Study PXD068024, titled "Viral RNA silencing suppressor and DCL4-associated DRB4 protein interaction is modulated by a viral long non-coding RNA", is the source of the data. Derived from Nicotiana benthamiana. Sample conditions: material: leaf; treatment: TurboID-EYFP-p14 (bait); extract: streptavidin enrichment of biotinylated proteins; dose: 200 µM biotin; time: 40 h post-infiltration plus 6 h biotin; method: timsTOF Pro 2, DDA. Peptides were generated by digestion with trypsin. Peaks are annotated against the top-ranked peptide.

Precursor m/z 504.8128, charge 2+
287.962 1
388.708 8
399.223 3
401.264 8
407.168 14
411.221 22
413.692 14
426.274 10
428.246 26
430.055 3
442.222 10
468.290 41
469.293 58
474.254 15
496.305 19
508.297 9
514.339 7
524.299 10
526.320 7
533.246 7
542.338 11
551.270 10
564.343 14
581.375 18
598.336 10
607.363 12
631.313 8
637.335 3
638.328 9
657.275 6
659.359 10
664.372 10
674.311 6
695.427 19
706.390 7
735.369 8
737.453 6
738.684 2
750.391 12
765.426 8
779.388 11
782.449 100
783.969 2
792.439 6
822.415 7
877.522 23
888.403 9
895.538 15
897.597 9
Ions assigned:
| m/z | ion |
|---|---|
| 468.290 | y4 |
| 581.375 | y5 |
| 695.427 | y6 |
| 782.449 | y7 |
| 895.538 | y8 |
| 428.246 | b4 |
| 737.453 | b7 |
| 564.343 | y5-NH3 |
| 765.426 | y7-NH3 |
| 877.522 | y8-H2O |
| 411.221 | b4-NH3 |
| 524.299 | b5-NH3 |
| 496.305 | p-NH3++ |
Leading candidate: ILSNIPVPR (prob. 99%)
Theoretical neutral mass: 1007.6128 Da
Error: -1.7 ppm
Explained intensity: 48%
Precursor neutral mass: 1007.611 Da
Residues whose order the peaks leave open: P6-V7, P8-R9